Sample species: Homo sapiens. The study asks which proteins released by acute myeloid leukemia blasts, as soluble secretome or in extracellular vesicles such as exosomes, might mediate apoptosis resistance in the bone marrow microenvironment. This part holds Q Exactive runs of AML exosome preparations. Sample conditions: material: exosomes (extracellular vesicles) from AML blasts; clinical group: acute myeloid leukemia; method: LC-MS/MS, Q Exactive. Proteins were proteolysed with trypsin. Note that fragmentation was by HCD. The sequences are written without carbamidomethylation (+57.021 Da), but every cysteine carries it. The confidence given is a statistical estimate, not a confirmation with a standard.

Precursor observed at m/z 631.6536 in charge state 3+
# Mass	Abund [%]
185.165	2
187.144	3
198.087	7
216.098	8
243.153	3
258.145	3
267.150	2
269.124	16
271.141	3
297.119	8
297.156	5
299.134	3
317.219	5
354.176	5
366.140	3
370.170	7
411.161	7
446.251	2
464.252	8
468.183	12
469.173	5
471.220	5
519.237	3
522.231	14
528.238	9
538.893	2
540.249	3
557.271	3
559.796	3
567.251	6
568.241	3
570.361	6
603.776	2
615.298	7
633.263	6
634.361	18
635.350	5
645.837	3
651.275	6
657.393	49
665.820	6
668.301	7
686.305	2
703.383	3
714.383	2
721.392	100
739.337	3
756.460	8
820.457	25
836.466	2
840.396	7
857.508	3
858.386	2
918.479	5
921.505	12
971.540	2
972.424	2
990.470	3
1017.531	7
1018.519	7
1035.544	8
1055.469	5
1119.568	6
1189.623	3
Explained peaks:
  317.219 y3+
  464.252 y4+
  634.361 y6+
  721.392 y7+
  820.457 y8+
  921.505 y9+
  1035.544 y10+
  686.305 b8+
  858.386 b10+
  972.424 b11+
  570.361 y6-CH4SO+
  657.393 y7-CH4SO+
  703.383 y7-H2O+
  756.460 y8-CH4SO+
  857.508 y9-CH4SO+
  1017.531 y10-H2O+
  1018.519 y10-NH3+
  1119.568 y11-NH3+
  559.796 y11-H2O++
  1189.623 y12-H2O+
  645.837 y13-H2O++
  297.119 b4-H2O+
  411.161 b5-H2O+
  468.183 b6-H2O+
  469.173 b6-NH3+
  567.251 b7-H2O+
  568.241 b7-NH3+
  668.301 b8-H2O+
  739.337 b9-H2O+
  840.396 b10-H2O+
  1055.469 b12-H2O+
  216.098 a3+
  258.145 int GVT
  271.141 int NGV
Possible identities:
#1 EGGANGVTATNTVSGLM(+15.99)GLK	0.90
Molecular formula: C77H133N23O30S
Calculated monoisotopic mass: 1891.9309 Da
Error: +4.2 ppm
Explained intensity: 71%
Species: Homo sapiens
Precursor neutral mass: 1891.939 Da